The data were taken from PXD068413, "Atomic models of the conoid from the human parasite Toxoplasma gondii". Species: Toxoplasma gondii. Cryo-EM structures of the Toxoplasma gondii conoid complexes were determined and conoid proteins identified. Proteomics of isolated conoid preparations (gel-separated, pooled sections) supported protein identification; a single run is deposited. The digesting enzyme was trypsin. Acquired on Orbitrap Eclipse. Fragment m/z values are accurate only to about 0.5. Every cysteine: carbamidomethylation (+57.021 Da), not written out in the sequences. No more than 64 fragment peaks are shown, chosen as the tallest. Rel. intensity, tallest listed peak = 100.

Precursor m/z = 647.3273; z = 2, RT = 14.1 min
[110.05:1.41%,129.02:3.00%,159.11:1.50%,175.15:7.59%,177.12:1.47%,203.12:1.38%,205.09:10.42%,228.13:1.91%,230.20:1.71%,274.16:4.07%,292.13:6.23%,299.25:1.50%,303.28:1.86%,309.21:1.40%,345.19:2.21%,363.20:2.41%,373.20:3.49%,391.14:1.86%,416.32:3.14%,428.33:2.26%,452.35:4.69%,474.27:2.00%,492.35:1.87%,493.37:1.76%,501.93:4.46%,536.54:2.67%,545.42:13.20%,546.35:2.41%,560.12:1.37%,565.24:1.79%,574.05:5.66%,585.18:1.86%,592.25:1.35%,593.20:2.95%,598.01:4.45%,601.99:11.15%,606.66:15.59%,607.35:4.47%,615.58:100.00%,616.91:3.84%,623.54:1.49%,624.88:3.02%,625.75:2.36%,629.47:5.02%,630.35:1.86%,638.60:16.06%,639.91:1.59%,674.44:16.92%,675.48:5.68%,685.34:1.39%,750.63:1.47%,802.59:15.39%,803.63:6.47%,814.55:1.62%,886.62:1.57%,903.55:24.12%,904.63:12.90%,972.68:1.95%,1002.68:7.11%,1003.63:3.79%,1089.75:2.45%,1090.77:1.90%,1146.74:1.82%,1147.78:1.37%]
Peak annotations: 175.15 y1 +R, 303.28 y2 +Q, 416.32 y3 +L, 545.42 y4 +E, 674.44 y5 +E, 802.59 y6 +K, 903.55 y7 +T, 452.35 y7^2+, 1002.68 y8 +V, 501.93 y8^2+, 1089.75 y9 +S, 574.05 y10^2+ +G, 205.09 b2 +M(ox)G, 292.13 b3 +S, 274.16 b3-H2O, 373.20 b4-H2O, 363.20 a4, 638.60 prec-H2O^2+, 546.35 y4 13C, 675.48 y5 13C, 803.63 y6 13C, 904.63 y7 13C, 1003.63 y8 13C, 1090.77 y9 13C
Possible sequences:
1) M(ox)GSVTKEELQR | 99%
Monoisotopic mass: 1292.6395 Da | Share of listed intensity explained: 47% | Precursor neutral mass: 1292.640 Da | Order not fixed by the main ion series: none